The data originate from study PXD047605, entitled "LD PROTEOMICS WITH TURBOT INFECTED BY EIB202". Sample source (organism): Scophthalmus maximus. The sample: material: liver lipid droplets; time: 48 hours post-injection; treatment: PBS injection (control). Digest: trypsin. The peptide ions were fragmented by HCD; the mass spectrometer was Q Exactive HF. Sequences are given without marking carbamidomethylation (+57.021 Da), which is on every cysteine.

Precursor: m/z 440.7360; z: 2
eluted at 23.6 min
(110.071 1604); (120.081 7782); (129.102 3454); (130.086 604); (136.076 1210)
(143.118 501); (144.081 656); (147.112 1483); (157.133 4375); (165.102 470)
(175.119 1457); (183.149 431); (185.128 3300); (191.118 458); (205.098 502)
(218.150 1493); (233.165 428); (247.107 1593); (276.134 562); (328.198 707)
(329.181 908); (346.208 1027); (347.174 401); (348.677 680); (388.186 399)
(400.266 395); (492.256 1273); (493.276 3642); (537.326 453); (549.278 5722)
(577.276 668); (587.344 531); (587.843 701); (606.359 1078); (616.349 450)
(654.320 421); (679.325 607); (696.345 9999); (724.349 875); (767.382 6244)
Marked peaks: 175.119 = y1; 492.256 = y4; 549.278 = y5; 696.345 = y6; 348.677 = y6²⁺; 767.382 = y7; 185.128 = b2; 679.325 = y6-NH3; 157.133 = a2; 205.098 = internal FG; 276.134 = internal AFG; 120.081 = imm(F); 136.076 = imm(Y)
Sequence: IAFGGPYR
Assignment confidence: almost certain, 99%
Modifications: none; Theoretical neutral mass: 879.4603 Da; Precursor mass error: -3.2 ppm; Share of listed intensity explained: 63%; Cleavages seen: 5 of 7; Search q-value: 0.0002